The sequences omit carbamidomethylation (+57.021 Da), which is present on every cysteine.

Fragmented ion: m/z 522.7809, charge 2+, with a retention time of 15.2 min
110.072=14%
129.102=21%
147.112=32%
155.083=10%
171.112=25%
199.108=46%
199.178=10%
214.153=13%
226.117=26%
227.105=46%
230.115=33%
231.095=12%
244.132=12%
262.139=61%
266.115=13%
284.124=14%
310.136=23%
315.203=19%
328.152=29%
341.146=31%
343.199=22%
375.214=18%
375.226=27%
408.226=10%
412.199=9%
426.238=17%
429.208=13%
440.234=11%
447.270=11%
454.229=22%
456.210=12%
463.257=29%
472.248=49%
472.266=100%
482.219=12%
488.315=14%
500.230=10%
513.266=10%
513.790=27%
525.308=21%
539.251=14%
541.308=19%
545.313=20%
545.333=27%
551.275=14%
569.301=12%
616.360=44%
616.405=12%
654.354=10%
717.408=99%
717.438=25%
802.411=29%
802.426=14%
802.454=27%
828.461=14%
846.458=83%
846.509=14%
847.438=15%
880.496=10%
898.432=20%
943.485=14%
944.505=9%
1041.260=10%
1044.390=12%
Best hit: TPETAGLIDK
Confidence: firm
Mods: none | Elemental formula: C45H77N11O17 | Explained intensity: 56% | Backbone bonds with an ion: 9 of 9 | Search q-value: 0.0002 | Observed mass: 1043.547 Da
Annotated peaks:
110.072=14% = none
129.102=21% = y1-18
147.112=32% = y1
155.083=10% = none
171.112=25% = a2
199.108=46% = b2
199.178=10% = none
214.153=13% = none
226.117=26% = none
227.105=46% = internal-PE
230.115=33% = internal-TAG
231.095=12% = none
244.132=12% = y2-18
262.139=61% = y2
266.115=13% = none
284.124=14% = none
310.136=23% = b3-18
315.203=19% = none
328.152=29% = b3
341.146=31% = none
343.199=22% = internal-TAGL
375.214=18% = none
375.226=27% = y3
408.226=10% = none
412.199=9% = none
426.238=17% = none
429.208=13% = none
440.234=11% = none
447.270=11% = none
454.229=22% = none
456.210=12% = internal-PETAG
463.257=29% = y9-18^2+
472.248=49% = none
472.266=100% = y9^2+
482.219=12% = b5-18
488.315=14% = y4
500.230=10% = b5
513.266=10% = none
513.790=27% = none
525.308=21% = none
539.251=14% = b6-18
541.308=19% = none
545.313=20% = none
545.333=27% = y5
551.275=14% = none
569.301=12% = none
616.360=44% = y6
616.405=12% = none
654.354=10% = none
717.408=99% = y7
717.438=25% = none
802.411=29% = none
802.426=14% = none
802.454=27% = none
828.461=14% = y8-18
846.458=83% = y8
846.509=14% = none
847.438=15% = none
880.496=10% = none
898.432=20% = none
943.485=14% = none
944.505=9% = none
1041.260=10% = none
1044.390=12% = none

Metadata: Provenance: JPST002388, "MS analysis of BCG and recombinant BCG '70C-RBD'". Experimental condition: organism: Mycobacterium bovis BCG; medium: Sauton medium; extract: SDS-PAGE gel band, in-gel trypsin digest. Enzyme: trypsin. Measurements were performed with TripleTOF 5600 as the instrument.